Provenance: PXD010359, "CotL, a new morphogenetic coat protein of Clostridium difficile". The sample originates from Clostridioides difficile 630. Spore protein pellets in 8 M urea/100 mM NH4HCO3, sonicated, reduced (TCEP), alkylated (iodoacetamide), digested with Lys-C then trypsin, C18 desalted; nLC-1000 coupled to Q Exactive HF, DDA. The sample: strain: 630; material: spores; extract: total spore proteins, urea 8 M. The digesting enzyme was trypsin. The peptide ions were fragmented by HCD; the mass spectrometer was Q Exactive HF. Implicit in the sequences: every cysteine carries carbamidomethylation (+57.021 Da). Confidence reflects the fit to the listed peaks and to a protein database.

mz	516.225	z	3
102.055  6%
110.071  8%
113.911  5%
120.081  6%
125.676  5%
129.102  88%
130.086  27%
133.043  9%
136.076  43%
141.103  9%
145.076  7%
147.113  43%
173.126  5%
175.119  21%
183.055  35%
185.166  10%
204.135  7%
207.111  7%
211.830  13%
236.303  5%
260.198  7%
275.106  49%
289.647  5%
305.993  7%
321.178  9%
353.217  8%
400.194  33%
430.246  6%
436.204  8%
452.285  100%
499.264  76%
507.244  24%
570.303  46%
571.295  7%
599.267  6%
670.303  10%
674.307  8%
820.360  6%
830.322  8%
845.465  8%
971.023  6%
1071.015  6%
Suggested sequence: RAGDVAM(ox)CYADSSK, probability 0.99
Modified residues: oxidation on M7
Formula: C61H99N19O24S2
Theoretical neutral mass: 1545.6552 Da
Matched intensity: 52%
Bond coverage: 8 of 13
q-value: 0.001
Taxon: Clostridioides difficile
Neutral mass: 1545.653 Da
Stretches of unproven order: R1-D4, M7-C8
Ion assignments: 129.102 y1-H2O | 130.086 y1-NH3 | 133.043 immonium C(cam) | 136.076 immonium Y | 147.113 y1 | 321.178 y3 | 400.194 b4 | 436.204 y4 | 499.264 b5 | 507.244 y5 | 570.303 b6 | 670.303 y6